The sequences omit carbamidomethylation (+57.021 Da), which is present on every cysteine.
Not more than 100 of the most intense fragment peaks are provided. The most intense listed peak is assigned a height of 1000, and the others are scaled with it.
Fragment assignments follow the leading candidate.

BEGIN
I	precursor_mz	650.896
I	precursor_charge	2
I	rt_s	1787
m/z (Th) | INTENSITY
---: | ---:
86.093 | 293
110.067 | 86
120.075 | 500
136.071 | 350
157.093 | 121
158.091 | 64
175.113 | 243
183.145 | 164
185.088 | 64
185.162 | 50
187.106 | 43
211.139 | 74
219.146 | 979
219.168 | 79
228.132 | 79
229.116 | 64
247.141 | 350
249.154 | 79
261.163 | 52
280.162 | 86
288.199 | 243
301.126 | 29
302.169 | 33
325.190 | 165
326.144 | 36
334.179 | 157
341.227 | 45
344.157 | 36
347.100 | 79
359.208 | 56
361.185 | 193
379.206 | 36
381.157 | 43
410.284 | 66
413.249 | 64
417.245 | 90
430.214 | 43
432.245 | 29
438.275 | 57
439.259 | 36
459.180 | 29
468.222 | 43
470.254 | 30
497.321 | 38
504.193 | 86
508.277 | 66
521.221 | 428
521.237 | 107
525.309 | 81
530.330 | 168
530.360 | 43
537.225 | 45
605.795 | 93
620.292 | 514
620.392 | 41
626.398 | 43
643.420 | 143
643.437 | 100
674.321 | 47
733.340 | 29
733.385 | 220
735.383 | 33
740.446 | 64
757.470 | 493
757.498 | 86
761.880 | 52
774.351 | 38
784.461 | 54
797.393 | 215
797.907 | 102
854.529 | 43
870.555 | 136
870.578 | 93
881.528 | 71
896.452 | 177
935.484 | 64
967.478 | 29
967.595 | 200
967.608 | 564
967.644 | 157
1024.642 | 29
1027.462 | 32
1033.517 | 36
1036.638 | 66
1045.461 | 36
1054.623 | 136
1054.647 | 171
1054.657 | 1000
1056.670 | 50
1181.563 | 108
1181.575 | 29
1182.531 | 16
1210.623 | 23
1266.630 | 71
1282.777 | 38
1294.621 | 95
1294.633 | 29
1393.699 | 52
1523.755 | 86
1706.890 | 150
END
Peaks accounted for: y1 +R (175.11), y2 +L (288.20), y3 +E (417.25), y4 +L (530.33), y5 +L (643.42), y6 +N (757.47), y7 +I (870.56), y8 +P (967.60), y9 +S (1054.62), b2 +FV (247.14), b3 +S (334.18), y1-NH3 (158.09), y5-NH3 (626.40), y6-NH3 (740.45), y9-H2O (1036.64), a2 (219.15), internal PIN (325.19), internal PINL (438.28), internal NLLE (470.25)
Top candidate: FVSPINLLELR [99%]
Formula: C61H101N15O16; Explained intensity: 30%; Neutral mass: 1299.777 Da; Order not fixed by the main ion series: F1-V2

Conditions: The sample is from Schistosoma haematobium. First in-depth proteomic characterisation of Schistosoma haematobium extracts that interact with the host: adult excretory/secretory products, adult tegument, egg excretory/secretory products and soluble egg antigens. Adult ES, tegument and egg ES were fractionated by OFFGEL electrophoresis into 24 fractions per replicate, while soluble egg antigen samples were digested in solution; numbers of replicates differ between extracts. Adult/egg ES from 72 h serum-free Basch culture, tegument by freeze/thaw/vortex, SEA by urea/SDS lysis; OFFGEL fractionation (24 fractions) or in-solution trypsin digest; C18 nanoLC, TripleTOF 5600 DDA (IDA, top 20). Recorded for this sample: run type: fraction series; strain: Egyptian strain; extract: OFFGEL fraction, trypsin digest; fraction: 9. Digestion was done with trypsin. Instrument | TripleTOF 5600.